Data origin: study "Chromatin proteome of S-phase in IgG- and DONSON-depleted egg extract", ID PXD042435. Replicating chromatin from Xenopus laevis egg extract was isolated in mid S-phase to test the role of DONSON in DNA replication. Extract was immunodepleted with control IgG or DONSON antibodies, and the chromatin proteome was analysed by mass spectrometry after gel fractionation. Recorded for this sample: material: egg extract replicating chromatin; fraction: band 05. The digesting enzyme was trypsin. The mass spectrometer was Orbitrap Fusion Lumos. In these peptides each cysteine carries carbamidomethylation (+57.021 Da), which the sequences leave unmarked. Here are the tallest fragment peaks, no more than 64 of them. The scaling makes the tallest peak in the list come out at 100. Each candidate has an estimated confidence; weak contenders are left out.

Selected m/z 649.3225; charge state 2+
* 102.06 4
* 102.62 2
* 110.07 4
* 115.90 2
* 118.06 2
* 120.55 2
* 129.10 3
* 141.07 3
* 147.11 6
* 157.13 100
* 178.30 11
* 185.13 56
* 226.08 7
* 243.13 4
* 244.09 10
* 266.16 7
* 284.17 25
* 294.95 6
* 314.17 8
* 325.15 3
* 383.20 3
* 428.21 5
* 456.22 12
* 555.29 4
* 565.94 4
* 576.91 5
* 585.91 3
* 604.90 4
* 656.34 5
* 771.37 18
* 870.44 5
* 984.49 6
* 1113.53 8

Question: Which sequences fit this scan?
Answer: AIENVDTVGDHK - 99%

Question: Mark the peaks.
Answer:
- imm E, 102.06
- imm H, 110.07
- y1-H2O+, 129.10
- y1+, 147.11
- a2+, 157.13
- b2+, 185.13
- int EN-H2O, 226.08
- int IE, 243.13
- int EN, 244.09
- y2-H2O+, 266.16
- y2+, 284.17
- b3+, 314.17
- b4+, 428.21
- y4+, 456.22
- y5+, 555.29
- y6+, 656.34
- y7+, 771.37
- y8+, 870.44
- y9+, 984.49
- y10+, 1113.53

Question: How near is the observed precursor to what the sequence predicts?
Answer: Using the theoretical m/z of 649.3228, one obtains an error of -0.4 ppm.

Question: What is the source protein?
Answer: FA complementation group D2 L homeolog isoform X1 (fancd2.L, A0A1L8GP71), residues 368 to 379.

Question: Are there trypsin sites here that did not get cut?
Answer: None were missed.